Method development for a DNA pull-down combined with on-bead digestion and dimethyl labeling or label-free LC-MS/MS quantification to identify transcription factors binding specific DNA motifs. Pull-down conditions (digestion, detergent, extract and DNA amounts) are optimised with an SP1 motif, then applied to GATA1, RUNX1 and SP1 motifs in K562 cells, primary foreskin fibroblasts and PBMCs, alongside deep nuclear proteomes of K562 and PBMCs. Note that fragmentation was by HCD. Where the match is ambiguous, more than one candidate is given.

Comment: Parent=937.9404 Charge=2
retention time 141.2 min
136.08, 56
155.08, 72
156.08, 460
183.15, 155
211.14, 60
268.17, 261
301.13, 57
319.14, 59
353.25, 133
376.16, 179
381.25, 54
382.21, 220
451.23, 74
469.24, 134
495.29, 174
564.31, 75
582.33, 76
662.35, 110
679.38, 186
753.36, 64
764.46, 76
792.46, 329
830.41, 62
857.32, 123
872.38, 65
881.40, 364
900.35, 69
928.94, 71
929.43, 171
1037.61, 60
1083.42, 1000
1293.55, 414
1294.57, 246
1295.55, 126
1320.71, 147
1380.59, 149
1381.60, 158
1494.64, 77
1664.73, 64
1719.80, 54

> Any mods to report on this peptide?
Yes: carbamidomethylation on C12.

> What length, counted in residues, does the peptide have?
It has 17 residues.

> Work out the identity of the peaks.
156.08	y1+
319.14	y2+
376.16	y3+
857.32	y7+
1083.42	y9+
1293.55	y11+
1380.59	y12+
1494.64	y13+
1664.73	y15+
881.40	y16++
211.14	b2+
268.17	b3+
381.25	b4+
495.29	b5+
582.33	b6+
679.38	b7+
792.46	b8+
1719.80	b16+
301.13	y2-H2O+
872.38	y16-H2O++
564.31	b6-H2O+
662.35	b7-NH3+
183.15	a2+
353.25	a4+
764.46	a8+
928.94	precursor-H2O++
929.43	precursor-NH3++
155.08	int(PG)
382.21	int(PGLN)
469.24	int(PGLNS)
136.08	immonium Y
1381.60	y12+ 13C

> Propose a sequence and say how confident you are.
IPGLNSPIPESC(+57.02)SFGYH
Reliability: confident, 99%
Next best: nothing close

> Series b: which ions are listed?
b2, b3, b4, b5, b6, b7, b8 and b16.

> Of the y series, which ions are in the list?
y1, y2, y3, y7, y9, y11, y12, y13, y15 and y16.

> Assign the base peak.
mz=1083.42; ion=y9+; description=the last 9 residues (PESCSFGYH), charge 1+